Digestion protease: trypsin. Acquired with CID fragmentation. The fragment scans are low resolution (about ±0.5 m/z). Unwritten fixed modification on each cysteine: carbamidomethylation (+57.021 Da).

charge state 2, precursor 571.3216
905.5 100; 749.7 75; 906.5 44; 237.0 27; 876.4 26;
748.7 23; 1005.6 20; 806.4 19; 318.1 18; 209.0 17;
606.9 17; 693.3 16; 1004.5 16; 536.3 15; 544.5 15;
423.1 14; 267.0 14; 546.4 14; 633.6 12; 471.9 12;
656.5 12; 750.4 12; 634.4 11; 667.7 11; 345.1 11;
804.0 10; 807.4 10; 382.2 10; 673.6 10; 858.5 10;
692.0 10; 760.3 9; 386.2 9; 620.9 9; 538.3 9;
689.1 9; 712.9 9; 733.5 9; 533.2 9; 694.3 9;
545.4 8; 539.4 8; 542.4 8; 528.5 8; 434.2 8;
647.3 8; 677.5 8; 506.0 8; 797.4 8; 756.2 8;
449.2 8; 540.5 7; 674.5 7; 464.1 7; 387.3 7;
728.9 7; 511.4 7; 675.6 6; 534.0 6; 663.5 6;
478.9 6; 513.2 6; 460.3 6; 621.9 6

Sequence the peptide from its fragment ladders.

Given a precursor m/z of 571.3216 and a charge of 2+, the neutral mass equals 1140.629 Da.

y ladder from the C-terminus, baseline water + proton = 19.018:
y? 434.2: +415.2 = a gap that this step does not resolve
y? 533.2: +99.0 = V
y? 693.3: +160.1 = C(+57.02)
y? 806.4: +113.1 = L/I
y? 905.5: +99.1 = V
y? 1004.5: +99.0 = V
Last y ion to MH+: 137.1 = H

The b ladder begins at 1.007 (a proton) and is read from the N-terminus:
b2 237.0: +236.0 = a gap consistent with H + V
b4 449.2: +212.2 = a gap consistent with D + P, or L/I + V

The steps fix HVVLCV[415.2 Da], where a mass stands for residues that they leave open. L is written for L/I.

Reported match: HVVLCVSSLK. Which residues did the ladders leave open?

- SSLK: calculated 415.243, observed 415.2
The whole peptide comes to 1140.633 Da, against 1140.629 measured.

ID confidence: very high
Annotated peaks:
* 209.0 = a2
* 237.0 = b2
* 318.1 = b3-18
* 434.2 = y4
* 449.2 = b4
* 533.2 = y5
* 693.3 = y6
* 694.3 = y6 M+1
* 806.4 = y7
* 807.4 = y7 M+1
* 905.5 = y8
* 906.5 = y8 M+1
* 1004.5 = y9